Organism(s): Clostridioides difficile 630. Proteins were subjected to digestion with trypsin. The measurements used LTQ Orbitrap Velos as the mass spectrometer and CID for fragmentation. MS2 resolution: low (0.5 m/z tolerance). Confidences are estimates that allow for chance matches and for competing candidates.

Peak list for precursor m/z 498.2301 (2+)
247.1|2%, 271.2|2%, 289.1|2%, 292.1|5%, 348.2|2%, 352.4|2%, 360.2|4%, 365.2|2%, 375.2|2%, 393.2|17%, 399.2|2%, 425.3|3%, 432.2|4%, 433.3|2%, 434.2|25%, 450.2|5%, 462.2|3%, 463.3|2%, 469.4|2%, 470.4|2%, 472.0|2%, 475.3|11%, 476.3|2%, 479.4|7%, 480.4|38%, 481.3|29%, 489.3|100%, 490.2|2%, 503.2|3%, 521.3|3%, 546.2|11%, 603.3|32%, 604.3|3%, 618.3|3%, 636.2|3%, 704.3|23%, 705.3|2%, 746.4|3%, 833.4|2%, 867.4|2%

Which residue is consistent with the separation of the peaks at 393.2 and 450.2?
The interval measures 57.0 and matches glycine (G), residue mass 57.0.

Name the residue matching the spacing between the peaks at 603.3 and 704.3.
Observed 101.0, residue mass 101.0, matched to threonine (T).

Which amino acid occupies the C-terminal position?
Arginine, i.e. R.

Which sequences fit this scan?
1. GAYTGADANR, probability 0.99

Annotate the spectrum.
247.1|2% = ?, 271.2|2% = y2-H2O, 289.1|2% = y2, 292.1|5% = b3, 348.2|2% = ?, 352.4|2% = ?, 360.2|4% = y3, 365.2|2% = ?, 375.2|2% = b4-H2O, 393.2|17% = b4, 399.2|2% = ?, 425.3|3% = ?, 432.2|4% = b5-H2O, 433.3|2% = ?, 434.2|25% = y8++, 450.2|5% = b5, 462.2|3% = ?, 463.3|2% = ?, 469.4|2% = ?, 470.4|2% = ?, 472.0|2% = ?, 475.3|11% = y4, 476.3|2% = y4 iso1, 479.4|7% = ?, 480.4|38% = ?, 481.3|29% = ?, 489.3|100% = prec-H2O++, 490.2|2% = ?, 503.2|3% = b6-H2O, 521.3|3% = b6, 546.2|11% = y5, 603.3|32% = y6, 604.3|3% = y6 iso1, 618.3|3% = b7-H2O, 636.2|3% = b7, 704.3|23% = y7, 705.3|2% = y7 iso1, 746.4|3% = ?, 833.4|2% = ?, 867.4|2% = y8

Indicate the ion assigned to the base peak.
m/z 489.3 is labelled prec-H2O++, which refers to the whole peptide after loss of water.

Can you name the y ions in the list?
y2, y3, y4, y5, y6, y7 and y8.